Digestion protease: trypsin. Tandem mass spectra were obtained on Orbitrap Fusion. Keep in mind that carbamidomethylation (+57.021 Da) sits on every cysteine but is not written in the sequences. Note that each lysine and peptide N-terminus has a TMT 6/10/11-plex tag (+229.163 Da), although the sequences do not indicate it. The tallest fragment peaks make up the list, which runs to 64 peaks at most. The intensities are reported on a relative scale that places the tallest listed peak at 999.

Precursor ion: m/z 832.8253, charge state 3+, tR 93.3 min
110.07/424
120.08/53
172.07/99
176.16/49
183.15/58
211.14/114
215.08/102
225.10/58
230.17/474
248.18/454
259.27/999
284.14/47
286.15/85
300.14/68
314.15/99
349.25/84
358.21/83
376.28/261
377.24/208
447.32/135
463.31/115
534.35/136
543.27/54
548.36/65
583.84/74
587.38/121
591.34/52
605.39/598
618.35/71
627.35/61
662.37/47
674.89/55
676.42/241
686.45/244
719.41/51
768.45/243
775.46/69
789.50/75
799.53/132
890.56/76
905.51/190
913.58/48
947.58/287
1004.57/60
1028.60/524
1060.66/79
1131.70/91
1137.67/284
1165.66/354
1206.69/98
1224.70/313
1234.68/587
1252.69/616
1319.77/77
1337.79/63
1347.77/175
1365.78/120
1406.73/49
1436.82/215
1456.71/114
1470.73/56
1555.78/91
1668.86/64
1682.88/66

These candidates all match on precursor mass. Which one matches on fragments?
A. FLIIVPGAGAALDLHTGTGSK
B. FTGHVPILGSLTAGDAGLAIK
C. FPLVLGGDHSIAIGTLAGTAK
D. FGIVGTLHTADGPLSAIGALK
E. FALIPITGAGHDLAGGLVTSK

Option: C; peptide: FPLVLGGDHSIAIGTLAGTAK.

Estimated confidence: high, 99%
Annotation: 110.07 immonium H, 120.08 immonium F, 183.15 int(PL-28), 211.14 int(PL), 225.10 int(HS), 230.17 tag ion, 349.25 a1, 376.28 y1, 377.24 b1, 447.32 y2, 548.36 y3, 587.38 b3, 605.39 y4, 676.42 y5, 686.45 b4, 775.46 b13^2, 789.50 y6, 799.53 b5, 890.56 y7, 913.58 b7, 947.58 y8, 1028.60 b8, 1060.66 y9, 1131.70 y10, 1137.67 a9, 1165.66 b9, 1224.70 a10, 1234.68 b10-18, 1252.69 b10, 1337.79 a11, 1347.77 b11-18, 1365.78 b11, 1436.82 b12
Another precursor seems to contribute: GNVINM(ox)SSVHERIPWPLFVHYAASK (4+), giving 463.31 y2, 534.35 y3, 768.45 y5, 905.51 y6, 1004.57 y7, 1682.88 b13